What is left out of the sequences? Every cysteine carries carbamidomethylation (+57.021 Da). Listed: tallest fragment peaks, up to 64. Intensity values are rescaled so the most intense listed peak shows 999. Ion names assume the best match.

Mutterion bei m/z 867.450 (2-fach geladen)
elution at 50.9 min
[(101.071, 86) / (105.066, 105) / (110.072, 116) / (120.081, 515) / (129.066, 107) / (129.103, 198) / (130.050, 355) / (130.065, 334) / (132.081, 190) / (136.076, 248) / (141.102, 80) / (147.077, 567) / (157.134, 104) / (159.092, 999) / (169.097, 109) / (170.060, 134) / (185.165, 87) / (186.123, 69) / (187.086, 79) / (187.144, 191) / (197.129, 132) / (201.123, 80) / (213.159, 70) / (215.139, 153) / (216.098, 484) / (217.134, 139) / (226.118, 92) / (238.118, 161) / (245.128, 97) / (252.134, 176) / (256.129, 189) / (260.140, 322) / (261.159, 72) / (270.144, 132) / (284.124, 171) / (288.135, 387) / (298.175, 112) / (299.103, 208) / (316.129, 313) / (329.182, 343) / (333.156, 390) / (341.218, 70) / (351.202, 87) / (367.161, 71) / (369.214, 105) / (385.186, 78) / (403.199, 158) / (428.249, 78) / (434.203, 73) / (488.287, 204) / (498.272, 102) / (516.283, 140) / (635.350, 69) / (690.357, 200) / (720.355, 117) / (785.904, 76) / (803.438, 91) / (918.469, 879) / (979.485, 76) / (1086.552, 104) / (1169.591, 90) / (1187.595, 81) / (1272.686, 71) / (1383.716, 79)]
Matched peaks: 101.071 [immonium Q]; 120.081 [immonium F]; 129.066 [y1-H2O]; 130.050 [y1-NH3]; 141.102 [int(PA-CO)]; 147.077 [y1]; 159.092 [immonium W]; 169.097 [int(PA)]; 187.144 [int(TI-CO)]; 197.129 [int(TI-H2O)]; 215.139 [int(TI)]; 252.134 [int(PAT-H2O)]; 270.144 [int(PAT)]; 284.124 [int(DPA)]; 288.135 [b3-H2O]; 316.129 [y2-NH3]; 333.156 [y2]; 434.203 [y3]; 690.357 [b6]; 785.904 [b14-NH3²⁺]; 803.438 [b7]; 918.469 [b8]; 1086.552 [b10]; 1169.591 [b11-H2O]; 1187.595 [b11]; 1383.716 [b13-H2O]
Top hit: AFSRLDIDPATITWQ (very high)
Modified residues: none; Theoretical neutral mass: 1732.8784 Da; Bond coverage: 8 of 14; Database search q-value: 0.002; Neutral mass: 1732.885 Da; Order not shown by the fragments: A1-D6, P9-A10

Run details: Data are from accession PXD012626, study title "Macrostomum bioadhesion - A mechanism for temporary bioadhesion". The sample comes from Macrostomum lignano. Conditions of this sample: strain: DV1. The proteins had been digested by trypsin. Instrument: Q Exactive; fragmentation: HCD.